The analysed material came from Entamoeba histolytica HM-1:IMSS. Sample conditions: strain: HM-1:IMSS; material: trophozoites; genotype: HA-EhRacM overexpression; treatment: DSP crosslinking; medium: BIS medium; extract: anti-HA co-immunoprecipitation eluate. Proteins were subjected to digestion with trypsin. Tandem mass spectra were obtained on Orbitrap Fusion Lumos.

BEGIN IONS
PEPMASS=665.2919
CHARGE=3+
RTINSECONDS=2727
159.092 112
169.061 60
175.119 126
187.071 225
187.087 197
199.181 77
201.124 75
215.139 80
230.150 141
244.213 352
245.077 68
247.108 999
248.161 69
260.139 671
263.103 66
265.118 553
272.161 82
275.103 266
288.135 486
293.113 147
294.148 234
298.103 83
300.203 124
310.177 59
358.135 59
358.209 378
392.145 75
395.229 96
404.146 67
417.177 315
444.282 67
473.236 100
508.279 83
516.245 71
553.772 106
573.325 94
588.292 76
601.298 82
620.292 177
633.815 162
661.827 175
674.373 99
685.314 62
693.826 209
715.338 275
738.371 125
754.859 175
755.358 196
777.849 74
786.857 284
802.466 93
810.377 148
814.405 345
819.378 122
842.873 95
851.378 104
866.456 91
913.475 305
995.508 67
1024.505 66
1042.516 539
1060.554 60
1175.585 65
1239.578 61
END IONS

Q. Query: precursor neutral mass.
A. 1992.854 Da, from (m/z − 1.00728) × 3.

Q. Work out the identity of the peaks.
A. {"y2 +M(ox)K": 294.148, "y4 +TL": 508.279, "y6 +TE": 738.371, "y8 +EK": 995.508, "y10 +DE": 1239.578, "y10++": 620.292, "y11++ +F": 693.826, "y13++ +GE": 786.857, "y14++ +E": 851.378, "b2 +EY": 293.113, "y2-CH4SO": 230.150, "y4-CH4SO": 444.282, "y5-CH4SO": 573.325, "y6-CH4SO": 674.373, "y7-CH4SO": 802.466, "y9-CH4SO": 1060.554, "y9-H2O++": 553.772, "y10-CH4SO": 1175.585, "y10-CH4SO++": 588.292, "y11-CH4SO++": 661.827, "y11-NH3++": 685.314, "y13-CH4SO++": 754.859, "y13-H2O++": 777.849, "y14-CH4SO++": 819.378, "y14-NH3++": 842.873, "b2-H2O": 275.103, "b3-H2O": 404.146, "a2": 265.118, "int. EFD": 392.145, "y13-CH4SO++ isotope": 755.358}

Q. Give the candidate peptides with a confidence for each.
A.
  EYEGEFDEEKTETLM(ox)K: 99%

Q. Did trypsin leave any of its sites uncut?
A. Uncut after K10; total 1.

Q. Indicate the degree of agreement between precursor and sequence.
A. A theoretical m/z of 665.2909 puts the error at +1.4 ppm.

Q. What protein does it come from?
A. SHSP domain-containing protein (EHI_184220, C4M9Z8), residues 14 to 29.